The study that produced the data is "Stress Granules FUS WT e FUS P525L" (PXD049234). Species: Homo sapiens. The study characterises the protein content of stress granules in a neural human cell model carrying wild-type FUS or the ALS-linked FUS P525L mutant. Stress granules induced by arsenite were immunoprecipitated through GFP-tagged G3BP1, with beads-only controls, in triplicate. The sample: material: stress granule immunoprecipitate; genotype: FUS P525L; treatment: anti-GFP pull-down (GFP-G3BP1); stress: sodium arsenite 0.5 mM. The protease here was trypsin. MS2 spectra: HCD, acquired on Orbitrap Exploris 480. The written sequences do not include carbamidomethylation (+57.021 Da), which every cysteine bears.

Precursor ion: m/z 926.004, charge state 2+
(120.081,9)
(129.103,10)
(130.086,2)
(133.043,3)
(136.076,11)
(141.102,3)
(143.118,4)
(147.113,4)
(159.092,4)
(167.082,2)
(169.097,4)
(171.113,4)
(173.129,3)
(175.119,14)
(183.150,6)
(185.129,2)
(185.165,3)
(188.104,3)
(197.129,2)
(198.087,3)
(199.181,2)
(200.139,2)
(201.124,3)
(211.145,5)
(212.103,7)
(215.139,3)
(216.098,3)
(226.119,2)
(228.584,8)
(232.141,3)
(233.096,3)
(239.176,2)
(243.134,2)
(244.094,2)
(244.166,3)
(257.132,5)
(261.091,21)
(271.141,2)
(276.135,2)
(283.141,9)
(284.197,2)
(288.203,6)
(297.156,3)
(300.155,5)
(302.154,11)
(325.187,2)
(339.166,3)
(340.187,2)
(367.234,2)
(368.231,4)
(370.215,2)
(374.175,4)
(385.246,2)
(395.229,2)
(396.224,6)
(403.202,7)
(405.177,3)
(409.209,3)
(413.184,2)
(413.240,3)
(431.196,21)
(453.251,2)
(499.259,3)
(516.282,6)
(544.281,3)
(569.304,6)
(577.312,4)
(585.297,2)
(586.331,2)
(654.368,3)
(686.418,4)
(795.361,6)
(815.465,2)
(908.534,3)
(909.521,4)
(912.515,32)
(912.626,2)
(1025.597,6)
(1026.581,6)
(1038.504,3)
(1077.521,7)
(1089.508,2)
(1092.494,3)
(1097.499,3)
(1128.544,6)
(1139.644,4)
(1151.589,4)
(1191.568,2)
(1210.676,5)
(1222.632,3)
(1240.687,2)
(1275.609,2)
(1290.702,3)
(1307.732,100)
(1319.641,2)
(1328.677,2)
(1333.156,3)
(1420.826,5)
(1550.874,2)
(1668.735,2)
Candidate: GLMEIPANLPEGIVEIR
Estimated probability: 99%
Mods: none
Molecular formula: C82H139N21O25S
Monoisotopic mass: 1849.9972 Da
Cleavages seen: 12 of 16
Protein match: Slit homolog 3 protein (SLIT3, O75094)
Species: Homo sapiens
Order not shown by the fragments: G1-L2, G12-E15
Fragment matches: y12 (1307.73) | y8 (912.52) | int ME (261.09) | b4 (431.20) | y1 (175.12) | b3 (302.15) | int PAN (283.14) | a4 (403.20) | y2 (288.20) | y9 (1025.60) | int IP-CO (183.15) | a5 (516.28) | int IPAN (396.22) | y11 (1210.68) | int EGI (300.16) | int IP (211.15) | y13 (1420.83) | y6 (686.42) | y10 (1139.64) | b2 (171.11) | a2 (143.12) | int PA (169.10) | int LME (374.18) | y12-NH3 (1290.70) | int ME-CO (233.10) | int EI-CO (215.14) | b5 (544.28) | int PA-CO (141.10) | y12++ (654.37) | int EI (243.13) | int NLP (325.19) | int EIP (340.19) | b4-H2O (413.18) | y7 (815.47)
Likely interfering peptide: NTVGNVPLEWYDDFPHVGYDLDGR, 3+, precursor 926.76. Ions: b2 (216.10) | y2 (232.14) | b6 (585.30) | y7 (795.36) | y10 (1128.54) | y11 (1275.61) | y14 (1668.74)